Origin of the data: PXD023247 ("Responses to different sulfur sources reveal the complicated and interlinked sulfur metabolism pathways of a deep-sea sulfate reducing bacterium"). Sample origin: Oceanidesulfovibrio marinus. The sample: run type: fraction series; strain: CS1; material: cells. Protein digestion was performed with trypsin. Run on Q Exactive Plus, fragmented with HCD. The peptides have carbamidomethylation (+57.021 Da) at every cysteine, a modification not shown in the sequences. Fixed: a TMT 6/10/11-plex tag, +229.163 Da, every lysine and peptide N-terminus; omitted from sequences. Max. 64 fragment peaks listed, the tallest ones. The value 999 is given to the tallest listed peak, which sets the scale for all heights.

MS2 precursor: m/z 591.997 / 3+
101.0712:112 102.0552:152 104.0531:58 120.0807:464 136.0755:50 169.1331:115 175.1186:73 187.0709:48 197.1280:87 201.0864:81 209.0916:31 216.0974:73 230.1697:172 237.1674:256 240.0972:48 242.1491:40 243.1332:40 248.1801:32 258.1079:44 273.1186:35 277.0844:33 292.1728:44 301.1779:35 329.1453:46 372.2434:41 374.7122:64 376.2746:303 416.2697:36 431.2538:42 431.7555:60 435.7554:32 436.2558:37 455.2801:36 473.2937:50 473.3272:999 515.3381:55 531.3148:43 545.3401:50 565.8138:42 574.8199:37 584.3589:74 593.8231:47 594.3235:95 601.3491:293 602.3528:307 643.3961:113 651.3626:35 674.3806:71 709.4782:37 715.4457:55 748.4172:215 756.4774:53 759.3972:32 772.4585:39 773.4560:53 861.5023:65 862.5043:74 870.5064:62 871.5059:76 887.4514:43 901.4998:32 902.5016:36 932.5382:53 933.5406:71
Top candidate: SVVQLMQENLIDR, 90%
PTMs: only the fixed ones
Formula: C73[13C]4H133N20[15N]O24S
Cleavages seen: 7 of 12
Neutral mass: 1772.969 Da
Residues the ladder does not order: S1-V2, E8-D12
Ions assigned: 175.1186 (y1), 759.3972 (y6), 887.4514 (y7), 416.2697 (b2), 515.3381 (b3), 643.3961 (b4), 756.4774 (b5), 273.1186 (y2-NH3), 101.0712 (immonium Q), 102.0552 (immonium E), 104.0531 (immonium M), 230.1697 (intact tag)
Probably mixed in: AATQFLANTGLAEQLEPK, charge 4, m/z 590.84; its peaks: 372.2434 (b2), 376.2746 (y1), 473.2937 (b3), 473.3272 (y2), 601.3491 (b4), 748.4172 (b5), 861.5023 (b6), 932.5382 (b7)